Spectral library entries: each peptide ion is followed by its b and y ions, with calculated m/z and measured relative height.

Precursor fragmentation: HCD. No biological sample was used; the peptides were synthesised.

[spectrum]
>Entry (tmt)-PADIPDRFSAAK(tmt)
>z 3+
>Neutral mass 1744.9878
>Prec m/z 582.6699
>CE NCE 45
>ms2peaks
• 327.22; 3 "b1"
• 376.28; 31 "y1"
• 398.26; 10 "b2"
• 447.31; 17 "y2"
• 454.78; 10 "y6^2+"
• 497.78; 1 "b7^2+"
• 512.29; 2 "y7^2+"
• 513.29; 100 "b3"
• 518.35; 13 "y3"
• 560.82; 4 "y8^2+"
• 605.38; 18 "y4"
• 617.36; 13 "y9^2+"
• 626.37; 21 "b4"
• 723.42; 1 "b5"
• 752.45; 16 "y5"
• 838.45; 7 "b6"
• 908.55; 1 "y6"
• 1120.63; 2 "y8"

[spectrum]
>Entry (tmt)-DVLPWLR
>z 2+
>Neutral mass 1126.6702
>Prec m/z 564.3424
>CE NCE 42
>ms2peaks
• 175.12; 67 "y1"
• 288.20; 6 "y2"
• 345.20; 39 "b1"
• 444.27; 53 "b2"
• 474.28; 2 "y3"
• 557.35; 100 "b3"
• 571.34; 20 "y4"
• 654.40; 13 "b4"
• 684.42; 9 "y5"
• 783.49; 35 "y6"
• 840.48; 16 "b5"

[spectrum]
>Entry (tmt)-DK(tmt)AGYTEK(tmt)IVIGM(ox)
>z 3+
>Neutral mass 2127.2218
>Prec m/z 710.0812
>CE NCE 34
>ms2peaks
• 166.05; 75 "y1"
• 223.07; 100 "y2"
• 336.16; 20 "y3"
• 345.20; 90 "b1"
• 351.73; 25 "b2^2+"
• 387.25; 35 "b3^2+"
• 415.76; 60 "b4^2+"
• 497.29; 50 "b5^2+"
• 547.82; 45 "b6^2+"
• 548.31; 20 "y5"
• 612.34; 85 "b7^2+"
• 702.46; 10 "b2"
• 773.49; 5 "b3"
• 790.97; 80 "b8^2+"
• 830.51; 10 "b4"
• 847.51; 55 "b9^2+"
• 897.04; 40 "b10^2+"
• 953.58; 30 "b11^2+"
• 982.10; 5 "b12^2+"
• 993.58; 10 "b5"
• 1223.67; 15 "b7"

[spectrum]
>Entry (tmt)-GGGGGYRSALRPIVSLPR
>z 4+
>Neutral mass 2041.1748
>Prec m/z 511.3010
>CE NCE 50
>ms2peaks
• 175.12; 89 "y1"
• 272.17; 60 "y2"
• 287.19; 15 "b1"
• 344.21; 18 "b2"
• 385.26; 11 "y3"
• 401.23; 42 "b3"
• 417.72; 37 "b7^2+"
• 421.24; 5 "b11^3+"
• 453.59; 6 "b12^3+"
• 458.26; 71 "b4"
• 461.24; 27 "b8^2+"
• 469.30; 3 "y8^2+"
• 472.29; 63 "y4"
• 496.76; 40 "b9^2+"
• 515.28; 100 "b5"
• 524.31; 3 "b14^3+"
• 525.84; 3 "y9^2+"
• 553.30; 26 "b10^2+"
• 561.36; 5 "y10^2+"
• 571.36; 60 "y5"
• 604.88; 16 "y11^2+"
• 631.35; 2 "b11^2+"
• 678.34; 24 "b6"
• 679.88; 2 "b12^2+"
• 684.44; 21 "y6"
• 781.49; 76 "y7"
• 792.97; 2 "y14^2+"
• 921.47; 5 "b8"
• 937.59; 3 "y8"
• 992.51; 3 "b9"

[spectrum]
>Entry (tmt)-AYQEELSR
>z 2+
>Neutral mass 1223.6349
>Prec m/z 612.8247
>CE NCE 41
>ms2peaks
• 175.12; 89 "y1"
• 262.15; 18 "y2"
• 301.21; 59 "b1"
• 375.24; 51 "y3"
• 464.27; 56 "b2"
• 504.28; 39 "y4"
• 592.33; 63 "b3"
• 633.32; 12 "y5"
• 721.37; 83 "b4"
• 761.38; 15 "y6"
• 850.41; 100 "b5"
• 924.44; 33 "y7"
• 963.50; 15 "b6"

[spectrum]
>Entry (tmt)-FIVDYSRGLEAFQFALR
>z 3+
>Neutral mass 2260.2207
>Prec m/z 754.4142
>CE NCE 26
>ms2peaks
• 175.12; 18 "y1"
• 288.20; 1 "y2"
• 359.24; 2 "y3"
• 377.24; 8 "b1"
• 490.32; 7 "b2"
• 506.31; 3 "y4"
• 555.81; 11 "b7^2+"
• 576.31; 4 "y10^2+"
• 584.32; 2 "b8^2+"
• 589.39; 4 "b3"
• 634.37; 2 "y5"
• 640.86; 3 "b9^2+"
• 654.36; 2 "y11^2+"
• 697.88; 2 "y12^2+"
• 704.42; 64 "b4"
• 740.90; 9 "b11^2+"
• 779.41; 100 "y13^2+"
• 781.44; 5 "y6"
• 814.44; 7 "b12^2+"
• 836.93; 3 "y14^2+"
• 852.47; 15 "y7"
• 867.48; 4 "b5"
• 878.47; 16 "b13^2+"
• 886.46; 8 "y15^2+"
• 943.00; 10 "y16^2+"
• 952.00; 9 "b14^2+"
• 954.51; 3 "b6"
• 981.52; 8 "y8"
• 987.52; 19 "b15^2+"
• 1044.06; 11 "b16^2+"
• 1094.60; 3 "y9"
• 1151.62; 16 "y10"

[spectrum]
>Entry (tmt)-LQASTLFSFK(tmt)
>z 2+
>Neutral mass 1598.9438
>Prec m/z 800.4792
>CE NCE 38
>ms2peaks
• 343.25; 100 "b1"
• 376.28; 70 "y1"
• 471.31; 80 "b2"
• 523.34; 36 "y2"
• 542.35; 35 "b3"
• 610.38; 53 "y3"
• 629.38; 28 "b4"
• 730.43; 35 "b5"
• 757.44; 42 "y4"
• 843.51; 33 "b6"
• 870.53; 15 "y5"
• 971.58; 12 "y6"
• 990.58; 20 "b7"
• 1058.61; 19 "y7"
• 1077.61; 13 "b8"
• 1129.65; 18 "y8"
• 1224.68; 3 "b9"
• 1257.70; 15 "y9"

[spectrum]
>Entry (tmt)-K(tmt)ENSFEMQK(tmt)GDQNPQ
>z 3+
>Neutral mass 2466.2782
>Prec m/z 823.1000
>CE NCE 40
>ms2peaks
• 147.08; 44 "y1"
• 244.13; 100 "y2"
• 294.22; 2 "b1^2+"
• 358.17; 3 "y3"
• 358.74; 8 "b2^2+"
• 415.76; 14 "b3^2+"
• 459.28; 18 "b4^2+"
• 532.81; 13 "b5^2+"
• 587.43; 10 "b1"
• 597.33; 32 "b6^2+"
• 662.85; 9 "b7^2+"
• 716.47; 7 "b2"
• 726.88; 7 "b8^2+"
• 830.51; 8 "b3"
• 905.51; 4 "b9^2+"
• 917.55; 5 "b4"
• 991.53; 12 "b11^2+"
• 1064.61; 5 "b5"
• 1112.59; 3 "b13^2+"
• 1193.66; 13 "b6"
• 1324.70; 4 "b7"
• 1452.76; 3 "b8"